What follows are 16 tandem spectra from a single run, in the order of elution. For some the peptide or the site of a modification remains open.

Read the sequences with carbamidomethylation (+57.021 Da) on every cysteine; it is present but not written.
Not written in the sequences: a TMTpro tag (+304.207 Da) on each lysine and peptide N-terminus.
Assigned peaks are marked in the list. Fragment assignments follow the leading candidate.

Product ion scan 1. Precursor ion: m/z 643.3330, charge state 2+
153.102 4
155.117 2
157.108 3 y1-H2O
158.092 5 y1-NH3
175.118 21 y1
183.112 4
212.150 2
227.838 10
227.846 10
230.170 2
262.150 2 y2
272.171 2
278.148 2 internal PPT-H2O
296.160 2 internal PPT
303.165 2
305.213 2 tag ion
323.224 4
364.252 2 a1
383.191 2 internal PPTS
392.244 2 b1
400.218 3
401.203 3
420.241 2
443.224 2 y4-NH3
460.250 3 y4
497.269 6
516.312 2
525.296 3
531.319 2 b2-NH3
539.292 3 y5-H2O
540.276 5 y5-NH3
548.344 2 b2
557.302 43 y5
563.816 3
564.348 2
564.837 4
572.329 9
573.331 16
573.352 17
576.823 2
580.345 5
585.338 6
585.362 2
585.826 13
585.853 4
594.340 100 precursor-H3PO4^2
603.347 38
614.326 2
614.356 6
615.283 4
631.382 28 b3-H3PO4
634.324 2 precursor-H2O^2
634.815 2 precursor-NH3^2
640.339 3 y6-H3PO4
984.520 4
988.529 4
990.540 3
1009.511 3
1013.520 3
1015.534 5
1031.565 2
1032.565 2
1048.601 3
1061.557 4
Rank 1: SRT(+79.97)PPTSR (secure, 99%)
Elemental formula: C44[13C]7H90N15[15N]2O19P | Theoretical neutral mass: 1284.6512 Da

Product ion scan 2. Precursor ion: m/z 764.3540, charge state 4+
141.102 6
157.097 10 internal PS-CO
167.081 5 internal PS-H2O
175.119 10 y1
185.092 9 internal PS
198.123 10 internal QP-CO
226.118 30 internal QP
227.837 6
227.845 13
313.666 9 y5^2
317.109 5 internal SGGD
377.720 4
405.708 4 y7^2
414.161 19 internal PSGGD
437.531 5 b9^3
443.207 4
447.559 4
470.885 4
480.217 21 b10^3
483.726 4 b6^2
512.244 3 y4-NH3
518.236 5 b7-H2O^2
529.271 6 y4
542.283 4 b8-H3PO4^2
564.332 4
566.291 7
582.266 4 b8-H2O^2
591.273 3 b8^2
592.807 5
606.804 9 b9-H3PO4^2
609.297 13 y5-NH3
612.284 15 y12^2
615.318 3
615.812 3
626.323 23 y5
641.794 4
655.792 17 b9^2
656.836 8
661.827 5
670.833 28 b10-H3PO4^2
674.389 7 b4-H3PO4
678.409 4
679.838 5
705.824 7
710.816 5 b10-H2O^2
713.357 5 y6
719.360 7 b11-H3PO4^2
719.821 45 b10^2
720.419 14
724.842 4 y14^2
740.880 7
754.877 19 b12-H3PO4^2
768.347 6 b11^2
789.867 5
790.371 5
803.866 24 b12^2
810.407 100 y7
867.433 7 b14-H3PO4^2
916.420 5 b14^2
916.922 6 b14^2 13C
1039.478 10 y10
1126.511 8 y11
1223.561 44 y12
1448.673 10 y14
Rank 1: S(+79.97)RGSGHSQEQPAPQPSGGDPSPPQER (uncertain, 50%); or SRGS(+79.97)GHSQEQPAPQPSGGDPSPPQER (uncertain, 45%)
The site of the modification is ambiguous.

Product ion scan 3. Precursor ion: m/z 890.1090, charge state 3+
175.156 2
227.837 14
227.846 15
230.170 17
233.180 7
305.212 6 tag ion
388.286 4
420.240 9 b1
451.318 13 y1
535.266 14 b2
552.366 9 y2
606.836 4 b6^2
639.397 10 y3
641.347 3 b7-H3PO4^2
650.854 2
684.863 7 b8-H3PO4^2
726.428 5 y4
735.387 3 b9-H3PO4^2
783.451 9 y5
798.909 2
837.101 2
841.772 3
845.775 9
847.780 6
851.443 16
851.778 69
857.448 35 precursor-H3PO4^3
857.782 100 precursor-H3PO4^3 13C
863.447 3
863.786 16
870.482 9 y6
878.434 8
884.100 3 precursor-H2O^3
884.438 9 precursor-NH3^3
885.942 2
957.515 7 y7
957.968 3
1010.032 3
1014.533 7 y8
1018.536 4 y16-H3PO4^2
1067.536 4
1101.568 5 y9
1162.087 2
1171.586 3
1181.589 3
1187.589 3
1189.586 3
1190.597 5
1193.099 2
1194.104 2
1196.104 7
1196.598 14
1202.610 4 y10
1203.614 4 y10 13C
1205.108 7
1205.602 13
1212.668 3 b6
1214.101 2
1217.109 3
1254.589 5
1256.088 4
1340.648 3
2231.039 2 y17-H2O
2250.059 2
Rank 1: DDKGSTS(+79.97)STSGSSGSSTK (probable, 90%); or DDKGSTSS(+79.97)TSGSSGSSTK (outside chance, 5%)
The site of the modification is ambiguous.
Elemental formula: C86[13C]21H182N23[15N]6O46P | Theoretical neutral mass: 2667.3058 Da

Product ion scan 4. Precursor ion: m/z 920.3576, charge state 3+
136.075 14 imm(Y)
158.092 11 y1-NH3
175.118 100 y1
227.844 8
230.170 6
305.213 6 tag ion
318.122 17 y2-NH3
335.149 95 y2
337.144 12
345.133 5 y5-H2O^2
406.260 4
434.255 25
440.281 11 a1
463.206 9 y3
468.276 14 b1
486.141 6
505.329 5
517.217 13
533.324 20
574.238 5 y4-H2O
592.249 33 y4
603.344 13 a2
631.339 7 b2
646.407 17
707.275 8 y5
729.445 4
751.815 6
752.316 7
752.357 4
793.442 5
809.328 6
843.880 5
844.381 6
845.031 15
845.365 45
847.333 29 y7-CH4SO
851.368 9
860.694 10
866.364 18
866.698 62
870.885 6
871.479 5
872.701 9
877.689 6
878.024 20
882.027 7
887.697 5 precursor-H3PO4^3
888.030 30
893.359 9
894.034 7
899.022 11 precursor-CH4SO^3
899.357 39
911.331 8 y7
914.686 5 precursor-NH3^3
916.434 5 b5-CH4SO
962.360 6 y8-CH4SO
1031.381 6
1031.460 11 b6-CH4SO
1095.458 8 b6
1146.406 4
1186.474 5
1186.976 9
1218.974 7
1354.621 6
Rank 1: YYM(+15.99)SDDISRDS(+79.97)DGM(+15.99)DEQCR (uncertain, 55%); or YYM(+15.99)SDDIS(+79.97)RDSDGM(+15.99)DEQCR (outside chance, 35%); or YYM(+15.99)S(+79.97)DDISRDSDGM(+15.99)DEQCR (outside chance, 10%)
The site of the modification is ambiguous.

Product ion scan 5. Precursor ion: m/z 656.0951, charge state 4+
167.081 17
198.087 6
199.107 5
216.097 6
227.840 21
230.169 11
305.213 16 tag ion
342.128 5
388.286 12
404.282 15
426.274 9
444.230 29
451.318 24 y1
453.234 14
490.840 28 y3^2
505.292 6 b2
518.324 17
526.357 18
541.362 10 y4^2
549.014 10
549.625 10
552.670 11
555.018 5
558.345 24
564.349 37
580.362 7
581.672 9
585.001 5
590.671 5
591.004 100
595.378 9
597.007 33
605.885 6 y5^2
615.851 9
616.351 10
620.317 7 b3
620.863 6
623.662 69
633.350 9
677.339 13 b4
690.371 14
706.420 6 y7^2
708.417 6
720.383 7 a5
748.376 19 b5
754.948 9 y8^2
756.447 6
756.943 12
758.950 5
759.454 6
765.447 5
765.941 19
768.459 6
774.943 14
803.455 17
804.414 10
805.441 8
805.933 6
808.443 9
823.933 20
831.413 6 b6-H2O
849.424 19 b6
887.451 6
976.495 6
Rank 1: AEDGATPS(+79.97)PSNETPKK (probable, 95%)
Elemental formula: C91[13C]21H185N22[15N]6O40P | Theoretical neutral mass: 2620.3567 Da

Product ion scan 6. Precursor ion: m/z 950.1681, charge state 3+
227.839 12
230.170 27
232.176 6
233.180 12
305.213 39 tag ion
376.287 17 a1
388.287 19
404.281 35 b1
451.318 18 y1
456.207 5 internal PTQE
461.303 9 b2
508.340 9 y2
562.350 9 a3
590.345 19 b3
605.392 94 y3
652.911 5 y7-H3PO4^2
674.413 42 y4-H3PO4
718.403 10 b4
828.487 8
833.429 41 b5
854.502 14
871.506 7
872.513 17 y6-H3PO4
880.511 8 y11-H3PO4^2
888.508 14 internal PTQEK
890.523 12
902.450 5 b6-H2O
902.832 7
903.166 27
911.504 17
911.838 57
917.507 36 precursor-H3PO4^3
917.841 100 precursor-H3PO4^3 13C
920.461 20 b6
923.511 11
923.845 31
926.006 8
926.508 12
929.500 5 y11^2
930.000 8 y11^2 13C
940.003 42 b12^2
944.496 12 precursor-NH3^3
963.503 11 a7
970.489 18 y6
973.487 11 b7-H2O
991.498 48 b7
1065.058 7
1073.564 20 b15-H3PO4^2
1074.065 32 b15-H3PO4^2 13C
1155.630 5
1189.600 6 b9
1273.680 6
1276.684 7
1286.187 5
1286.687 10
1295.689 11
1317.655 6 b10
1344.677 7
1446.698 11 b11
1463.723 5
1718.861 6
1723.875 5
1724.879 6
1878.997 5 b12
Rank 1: VGEQDSAPTQEKPTS(+79.97)PGK (secure, 98%)
Elemental formula: C101[13C]21H202N25[15N]6O43P | Theoretical neutral mass: 2847.4837 Da

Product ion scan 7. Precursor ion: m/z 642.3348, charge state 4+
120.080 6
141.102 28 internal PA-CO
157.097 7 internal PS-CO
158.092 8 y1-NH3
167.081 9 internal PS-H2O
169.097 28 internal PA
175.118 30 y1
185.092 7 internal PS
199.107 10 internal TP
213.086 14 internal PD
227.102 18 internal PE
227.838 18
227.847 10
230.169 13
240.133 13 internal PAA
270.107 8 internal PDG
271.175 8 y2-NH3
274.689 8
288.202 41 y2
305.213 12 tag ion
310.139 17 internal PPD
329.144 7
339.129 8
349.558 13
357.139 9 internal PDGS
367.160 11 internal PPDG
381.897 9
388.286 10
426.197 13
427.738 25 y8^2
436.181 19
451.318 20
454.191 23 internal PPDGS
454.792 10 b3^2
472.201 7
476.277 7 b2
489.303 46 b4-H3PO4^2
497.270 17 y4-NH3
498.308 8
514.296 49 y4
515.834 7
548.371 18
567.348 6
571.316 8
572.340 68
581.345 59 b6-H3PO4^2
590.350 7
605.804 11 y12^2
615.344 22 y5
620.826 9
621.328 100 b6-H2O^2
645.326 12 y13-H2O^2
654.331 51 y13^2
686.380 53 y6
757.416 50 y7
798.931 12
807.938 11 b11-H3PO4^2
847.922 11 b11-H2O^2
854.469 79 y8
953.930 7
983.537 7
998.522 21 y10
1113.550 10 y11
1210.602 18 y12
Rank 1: GNKS(+79.97)PSPPDGSPAATPEIR (favoured, 75%); or GNKSPS(+79.97)PPDGSPAATPEIR (outside chance, 25%)
The site of the modification is ambiguous.

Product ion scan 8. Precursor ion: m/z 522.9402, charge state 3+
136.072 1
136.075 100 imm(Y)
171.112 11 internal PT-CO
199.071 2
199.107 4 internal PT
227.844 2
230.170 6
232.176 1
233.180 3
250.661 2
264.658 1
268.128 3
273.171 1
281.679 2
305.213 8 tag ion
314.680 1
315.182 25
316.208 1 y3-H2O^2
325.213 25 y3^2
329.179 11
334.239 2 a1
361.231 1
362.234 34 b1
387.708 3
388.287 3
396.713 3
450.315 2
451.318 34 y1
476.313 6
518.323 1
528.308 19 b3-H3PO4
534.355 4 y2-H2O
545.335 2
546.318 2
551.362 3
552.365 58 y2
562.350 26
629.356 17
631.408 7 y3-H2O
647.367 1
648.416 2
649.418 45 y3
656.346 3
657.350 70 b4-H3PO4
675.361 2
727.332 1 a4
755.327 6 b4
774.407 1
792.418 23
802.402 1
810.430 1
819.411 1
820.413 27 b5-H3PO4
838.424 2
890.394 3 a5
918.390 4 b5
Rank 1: GPS(+79.97)EYPTK (secure, 99%)
Elemental formula: C55[13C]14H110N11[15N]4O23P | Theoretical neutral mass: 1565.7988 Da

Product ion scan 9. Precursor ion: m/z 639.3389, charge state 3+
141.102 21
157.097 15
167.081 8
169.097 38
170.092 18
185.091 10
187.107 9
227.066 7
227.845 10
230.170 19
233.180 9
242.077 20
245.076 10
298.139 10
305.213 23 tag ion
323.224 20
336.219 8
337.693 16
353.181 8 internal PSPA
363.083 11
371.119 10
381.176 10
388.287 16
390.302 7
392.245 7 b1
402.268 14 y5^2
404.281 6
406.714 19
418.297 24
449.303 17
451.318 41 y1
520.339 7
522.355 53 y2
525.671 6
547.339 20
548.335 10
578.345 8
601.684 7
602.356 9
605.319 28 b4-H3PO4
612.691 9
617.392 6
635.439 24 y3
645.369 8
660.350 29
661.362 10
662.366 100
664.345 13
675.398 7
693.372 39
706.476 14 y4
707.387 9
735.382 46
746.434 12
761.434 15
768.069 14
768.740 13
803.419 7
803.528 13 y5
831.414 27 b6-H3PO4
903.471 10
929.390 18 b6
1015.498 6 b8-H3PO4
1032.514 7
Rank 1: SSGS(+79.97)PEPSPAIAK (probable, 90%); or SS(+79.97)GSPEPSPAIAK (outside chance, 5%)
The site of the modification is ambiguous.
Elemental formula: C68[13C]14H137N16[15N]4O29P | Theoretical neutral mass: 1914.9949 Da

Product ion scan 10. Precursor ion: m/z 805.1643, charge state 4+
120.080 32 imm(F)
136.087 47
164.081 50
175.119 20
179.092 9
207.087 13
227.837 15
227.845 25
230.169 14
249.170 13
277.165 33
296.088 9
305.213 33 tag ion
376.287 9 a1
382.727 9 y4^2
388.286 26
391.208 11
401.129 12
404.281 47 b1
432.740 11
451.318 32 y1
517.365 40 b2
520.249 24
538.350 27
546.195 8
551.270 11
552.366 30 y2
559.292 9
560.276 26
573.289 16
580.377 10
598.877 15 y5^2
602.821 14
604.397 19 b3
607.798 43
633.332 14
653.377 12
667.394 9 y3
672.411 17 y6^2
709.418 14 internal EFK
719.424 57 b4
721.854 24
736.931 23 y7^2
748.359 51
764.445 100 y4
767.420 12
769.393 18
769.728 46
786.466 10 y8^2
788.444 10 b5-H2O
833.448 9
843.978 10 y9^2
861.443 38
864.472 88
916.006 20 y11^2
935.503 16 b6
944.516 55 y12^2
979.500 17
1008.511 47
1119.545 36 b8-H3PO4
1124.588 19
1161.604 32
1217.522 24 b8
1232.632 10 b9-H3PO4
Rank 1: VISDSES(+79.97)DIGGSDVEFKPDTK (favoured, 80%); or VISDS(+79.97)ESDIGGSDVEFKPDTK (outside chance, 20%)
The site of the modification is ambiguous.

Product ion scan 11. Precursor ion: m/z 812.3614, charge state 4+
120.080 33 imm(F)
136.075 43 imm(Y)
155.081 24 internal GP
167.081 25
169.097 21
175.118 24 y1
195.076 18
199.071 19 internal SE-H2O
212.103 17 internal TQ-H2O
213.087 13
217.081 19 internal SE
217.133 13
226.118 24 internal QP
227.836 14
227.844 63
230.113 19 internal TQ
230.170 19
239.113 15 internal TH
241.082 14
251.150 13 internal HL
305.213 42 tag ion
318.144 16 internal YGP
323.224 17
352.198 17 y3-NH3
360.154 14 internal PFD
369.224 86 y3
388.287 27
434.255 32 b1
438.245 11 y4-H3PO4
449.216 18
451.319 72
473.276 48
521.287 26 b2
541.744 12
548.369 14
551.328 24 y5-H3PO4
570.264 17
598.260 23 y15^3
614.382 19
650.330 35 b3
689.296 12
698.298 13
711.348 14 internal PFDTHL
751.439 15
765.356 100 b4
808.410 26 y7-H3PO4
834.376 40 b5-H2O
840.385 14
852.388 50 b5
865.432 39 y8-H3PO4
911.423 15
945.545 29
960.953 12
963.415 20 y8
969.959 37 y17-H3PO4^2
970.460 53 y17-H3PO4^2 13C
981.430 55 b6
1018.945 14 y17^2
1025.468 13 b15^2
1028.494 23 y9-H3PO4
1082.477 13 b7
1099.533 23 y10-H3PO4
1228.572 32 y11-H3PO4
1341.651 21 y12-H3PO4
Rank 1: ESEDSETQPFDTHLEAYGPCLS(+79.97)PPR (secure, 99%)
Elemental formula: C130[13C]7H206N33[15N]2O52PS | Theoretical neutral mass: 3245.4185 Da

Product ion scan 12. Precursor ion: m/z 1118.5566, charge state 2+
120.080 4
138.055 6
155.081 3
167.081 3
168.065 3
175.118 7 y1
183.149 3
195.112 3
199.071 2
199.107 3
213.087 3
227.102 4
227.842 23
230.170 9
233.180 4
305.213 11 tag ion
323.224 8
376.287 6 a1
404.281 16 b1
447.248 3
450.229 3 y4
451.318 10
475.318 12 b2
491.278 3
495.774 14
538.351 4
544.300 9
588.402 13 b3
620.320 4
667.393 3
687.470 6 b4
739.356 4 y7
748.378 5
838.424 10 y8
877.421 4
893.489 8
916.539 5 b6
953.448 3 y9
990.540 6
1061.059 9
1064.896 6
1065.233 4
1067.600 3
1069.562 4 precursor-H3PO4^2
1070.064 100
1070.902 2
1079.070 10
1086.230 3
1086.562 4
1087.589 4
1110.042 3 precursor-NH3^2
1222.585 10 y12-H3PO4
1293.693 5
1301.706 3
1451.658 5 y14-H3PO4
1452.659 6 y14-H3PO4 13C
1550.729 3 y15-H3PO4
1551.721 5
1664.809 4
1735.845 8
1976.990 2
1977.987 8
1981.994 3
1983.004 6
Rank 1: VALVNDS(+79.97)LSDVTSTTSSR (uncertain, 60%); or VALVNDSLS(+79.97)DVTSTTSSR (uncertain, 40%)
The site of the modification is ambiguous.

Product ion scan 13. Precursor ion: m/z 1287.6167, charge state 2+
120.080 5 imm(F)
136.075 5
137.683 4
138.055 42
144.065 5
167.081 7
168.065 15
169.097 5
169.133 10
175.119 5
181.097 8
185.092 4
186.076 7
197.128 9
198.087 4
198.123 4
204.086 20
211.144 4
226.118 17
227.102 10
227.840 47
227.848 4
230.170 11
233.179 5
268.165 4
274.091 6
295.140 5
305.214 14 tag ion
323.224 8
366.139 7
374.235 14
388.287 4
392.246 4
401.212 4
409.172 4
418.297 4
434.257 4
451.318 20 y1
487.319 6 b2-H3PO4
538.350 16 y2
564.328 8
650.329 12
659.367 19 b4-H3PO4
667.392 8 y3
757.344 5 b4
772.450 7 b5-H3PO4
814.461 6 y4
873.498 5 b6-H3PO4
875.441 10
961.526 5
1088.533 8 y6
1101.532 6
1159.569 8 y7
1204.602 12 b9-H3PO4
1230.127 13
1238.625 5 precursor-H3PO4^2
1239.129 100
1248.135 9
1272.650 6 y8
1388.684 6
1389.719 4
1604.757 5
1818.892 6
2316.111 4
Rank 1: S(+79.97)LGDLTSEDIACNFESK (secure, 99%)
Elemental formula: C94[13C]14H175N22[15N]4O41PS | Theoretical neutral mass: 2573.2217 Da

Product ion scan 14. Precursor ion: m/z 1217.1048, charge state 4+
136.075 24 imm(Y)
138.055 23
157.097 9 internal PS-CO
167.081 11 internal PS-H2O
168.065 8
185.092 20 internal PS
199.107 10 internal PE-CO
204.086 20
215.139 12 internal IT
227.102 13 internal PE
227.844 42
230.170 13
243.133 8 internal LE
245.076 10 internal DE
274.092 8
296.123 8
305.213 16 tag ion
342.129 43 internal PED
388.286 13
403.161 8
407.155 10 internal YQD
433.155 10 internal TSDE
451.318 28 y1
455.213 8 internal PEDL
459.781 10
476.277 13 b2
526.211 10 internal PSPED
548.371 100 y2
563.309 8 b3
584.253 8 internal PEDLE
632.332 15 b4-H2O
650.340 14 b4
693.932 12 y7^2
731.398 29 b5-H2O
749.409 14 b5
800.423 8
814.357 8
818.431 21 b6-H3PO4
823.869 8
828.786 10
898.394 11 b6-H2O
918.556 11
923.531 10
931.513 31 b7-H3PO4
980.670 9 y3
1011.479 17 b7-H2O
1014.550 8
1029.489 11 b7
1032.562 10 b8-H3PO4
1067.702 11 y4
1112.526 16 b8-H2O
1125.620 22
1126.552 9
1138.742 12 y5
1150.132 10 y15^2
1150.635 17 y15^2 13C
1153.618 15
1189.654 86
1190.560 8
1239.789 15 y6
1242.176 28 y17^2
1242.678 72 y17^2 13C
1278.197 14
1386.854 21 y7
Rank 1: GNSSVS(+79.97)ITSDETTLEYQDAPSPEDLEETVFTASKPK (probable, 85%); or GNSS(+79.97)VSITSDETTLEYQDAPSPEDLEETVFTASKPK (outside chance, 5%)
The site of the modification is ambiguous.
Elemental formula: C189[13C]21H334N43[15N]6O79P | Theoretical neutral mass: 4864.3889 Da

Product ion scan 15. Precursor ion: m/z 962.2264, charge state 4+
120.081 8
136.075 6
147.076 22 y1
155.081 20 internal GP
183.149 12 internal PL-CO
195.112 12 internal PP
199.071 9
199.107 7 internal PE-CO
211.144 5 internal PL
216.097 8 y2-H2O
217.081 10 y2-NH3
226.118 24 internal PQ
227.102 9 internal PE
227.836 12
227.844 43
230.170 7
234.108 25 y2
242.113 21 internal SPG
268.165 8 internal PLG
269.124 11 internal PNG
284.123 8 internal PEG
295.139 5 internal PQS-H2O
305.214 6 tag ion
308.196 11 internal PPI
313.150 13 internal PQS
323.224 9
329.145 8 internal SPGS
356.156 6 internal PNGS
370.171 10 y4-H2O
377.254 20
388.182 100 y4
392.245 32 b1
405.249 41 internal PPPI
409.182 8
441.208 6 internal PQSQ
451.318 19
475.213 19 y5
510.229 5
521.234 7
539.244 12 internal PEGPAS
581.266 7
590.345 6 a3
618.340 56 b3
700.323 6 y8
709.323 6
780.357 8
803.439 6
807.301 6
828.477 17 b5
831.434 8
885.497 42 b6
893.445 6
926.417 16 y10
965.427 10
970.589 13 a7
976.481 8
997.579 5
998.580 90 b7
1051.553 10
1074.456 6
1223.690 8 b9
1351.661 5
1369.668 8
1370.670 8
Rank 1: SPEPLGLPQSQSAQALT(+79.97)PPPIPNGSAPEGPASPGSQ (uncertain, 40%); or SPEPLGLPQSQSAQALTPPPIPNGS(+79.97)APEGPASPGSQ (outside chance, 20%); or SPEPLGLPQS(+79.97)QSAQALTPPPIPNGSAPEGPASPGSQ (outside chance, 15%); or SPEPLGLPQSQS(+79.97)AQALTPPPIPNGSAPEGPASPGSQ (outside chance, 10%)
The site of the modification is ambiguous.

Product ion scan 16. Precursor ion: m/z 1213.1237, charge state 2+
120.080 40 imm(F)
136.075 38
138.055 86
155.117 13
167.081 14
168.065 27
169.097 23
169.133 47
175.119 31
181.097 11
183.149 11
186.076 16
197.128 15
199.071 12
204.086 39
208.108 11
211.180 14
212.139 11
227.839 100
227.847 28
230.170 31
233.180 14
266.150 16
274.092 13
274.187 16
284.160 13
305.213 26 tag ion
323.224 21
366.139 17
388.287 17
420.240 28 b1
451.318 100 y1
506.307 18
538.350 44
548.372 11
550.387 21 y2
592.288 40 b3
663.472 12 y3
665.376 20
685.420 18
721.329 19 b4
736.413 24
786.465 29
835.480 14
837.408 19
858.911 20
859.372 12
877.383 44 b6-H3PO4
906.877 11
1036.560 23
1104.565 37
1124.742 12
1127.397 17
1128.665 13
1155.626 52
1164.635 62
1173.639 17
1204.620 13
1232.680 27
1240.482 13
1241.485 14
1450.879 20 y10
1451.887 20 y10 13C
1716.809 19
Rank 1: DGDESS(+79.97)PILTSFELVK (uncertain, 60%); or DGDES(+79.97)SPILTSFELVK (outside chance, 25%)
The site of the modification is ambiguous.

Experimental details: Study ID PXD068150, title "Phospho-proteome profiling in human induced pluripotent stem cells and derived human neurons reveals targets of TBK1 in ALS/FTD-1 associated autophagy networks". Sample from Homo sapiens. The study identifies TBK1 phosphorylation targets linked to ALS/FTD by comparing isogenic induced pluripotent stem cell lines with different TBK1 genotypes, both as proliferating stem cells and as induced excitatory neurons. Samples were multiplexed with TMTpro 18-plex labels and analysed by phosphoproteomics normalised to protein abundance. Conditions of this sample: method: TMTpro 18-plex, Orbitrap HCD MS2. Proteins were proteolysed with trypsin. The spectra were recorded with HCD fragmentation.